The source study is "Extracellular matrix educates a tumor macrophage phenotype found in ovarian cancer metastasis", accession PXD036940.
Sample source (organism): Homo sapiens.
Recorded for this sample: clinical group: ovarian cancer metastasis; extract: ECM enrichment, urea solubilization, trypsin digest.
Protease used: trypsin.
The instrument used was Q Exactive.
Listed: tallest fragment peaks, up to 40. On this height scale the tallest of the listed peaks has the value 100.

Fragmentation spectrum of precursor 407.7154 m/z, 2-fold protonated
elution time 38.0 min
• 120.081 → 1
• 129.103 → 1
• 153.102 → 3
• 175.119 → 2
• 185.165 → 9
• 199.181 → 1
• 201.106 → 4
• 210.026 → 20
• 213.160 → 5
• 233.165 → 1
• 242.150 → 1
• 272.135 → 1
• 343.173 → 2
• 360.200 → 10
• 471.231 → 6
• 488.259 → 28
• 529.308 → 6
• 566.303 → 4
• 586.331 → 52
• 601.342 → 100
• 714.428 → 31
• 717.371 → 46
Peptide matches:
1. PMGPIGSR (confident, 99%)
Precursor error: -0.6 ppm
Explained intensity: 33%
Cleavages seen: 4 of 7
Organism: Homo sapiens
Measured neutral mass: 813.416 Da
Marked peaks:
• 120.081 → 1 ?
• 129.103 → 1 ?
• 153.102 → 3 ?
• 175.119 → 2 y_1
• 185.165 → 9 ?
• 199.181 → 1 ?
• 201.106 → 4 a_2
• 210.026 → 20 ?
• 213.160 → 5 ?
• 233.165 → 1 ?
• 242.150 → 1 ?
• 272.135 → 1 ?
• 343.173 → 2 ?
• 360.200 → 10 ?
• 471.231 → 6 ?
• 488.259 → 28 ?
• 529.308 → 6 y_5
• 566.303 → 4 ?
• 586.331 → 52 y_6
• 601.342 → 100 ?
• 714.428 → 31 ?
• 717.371 → 46 y_7